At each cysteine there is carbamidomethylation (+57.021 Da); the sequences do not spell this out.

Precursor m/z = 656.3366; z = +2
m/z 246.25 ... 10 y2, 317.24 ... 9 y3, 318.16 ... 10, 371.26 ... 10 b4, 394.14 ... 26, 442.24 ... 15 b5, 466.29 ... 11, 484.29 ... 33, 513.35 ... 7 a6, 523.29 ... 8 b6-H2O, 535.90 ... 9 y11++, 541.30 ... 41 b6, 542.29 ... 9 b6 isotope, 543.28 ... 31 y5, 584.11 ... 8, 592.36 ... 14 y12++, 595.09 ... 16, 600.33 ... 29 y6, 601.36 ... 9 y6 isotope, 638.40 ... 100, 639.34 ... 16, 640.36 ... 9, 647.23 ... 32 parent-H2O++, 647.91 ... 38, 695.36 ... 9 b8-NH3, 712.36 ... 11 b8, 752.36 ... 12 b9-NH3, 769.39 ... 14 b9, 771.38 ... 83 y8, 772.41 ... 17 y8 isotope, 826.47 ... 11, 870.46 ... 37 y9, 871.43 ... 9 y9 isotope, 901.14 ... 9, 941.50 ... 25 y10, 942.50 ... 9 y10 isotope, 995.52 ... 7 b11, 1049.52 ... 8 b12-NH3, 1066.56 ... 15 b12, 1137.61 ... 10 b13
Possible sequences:
* GALEAVNGGPEAAR, probability 0.99
Modifications: none | Elemental formula: C54H90N18O20 | Calculated mass: 1310.6579 Da | Precursor error: +0.6 ppm | Intensity explained: 64% | Protein: Alpha-N-acetylglucosaminidase (NAGLU, P54802) | Measured neutral mass: 1310.659 Da | Stretches of unproven order: G1-A2, N7-G8, P10-E11

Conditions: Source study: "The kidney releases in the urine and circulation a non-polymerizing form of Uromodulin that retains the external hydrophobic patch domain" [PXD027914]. The sample was taken from Homo sapiens. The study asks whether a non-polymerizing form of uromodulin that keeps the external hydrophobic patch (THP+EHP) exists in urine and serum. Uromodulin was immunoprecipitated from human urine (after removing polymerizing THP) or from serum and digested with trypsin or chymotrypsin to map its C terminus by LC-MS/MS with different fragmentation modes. Sample conditions: method: Orbitrap Fusion Lumos, chymotrypsin digest, CID. The proteins were cleaved with chymotrypsin. Fragmentation type: CID. Fragment tolerance: 0.5 m/z.